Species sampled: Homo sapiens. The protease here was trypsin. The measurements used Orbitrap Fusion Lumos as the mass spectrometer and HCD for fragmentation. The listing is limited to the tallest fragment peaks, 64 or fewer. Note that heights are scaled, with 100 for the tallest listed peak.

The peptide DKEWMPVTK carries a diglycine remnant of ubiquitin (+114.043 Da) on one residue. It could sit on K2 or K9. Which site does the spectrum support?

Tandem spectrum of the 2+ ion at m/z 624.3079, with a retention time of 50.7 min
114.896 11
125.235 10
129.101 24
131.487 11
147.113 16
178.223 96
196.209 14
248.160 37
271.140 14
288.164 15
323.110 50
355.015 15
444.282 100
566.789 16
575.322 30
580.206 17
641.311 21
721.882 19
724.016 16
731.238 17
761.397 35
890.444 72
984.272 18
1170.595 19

Take y2 at 248.160, y4 at 444.282 and y7 at 890.444: this evidence fits K2 and not K9. The site is K2: DK(gg)EWMPVTK.

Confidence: 99%
Annotated peaks: y1-H2O = 129.10 | y1 = 147.11 | y2 = 248.16 | y5++ = 288.16 | y4 = 444.28 | y8++ = 566.79 | y5 = 575.32 | y6 = 761.40 | y7 = 890.44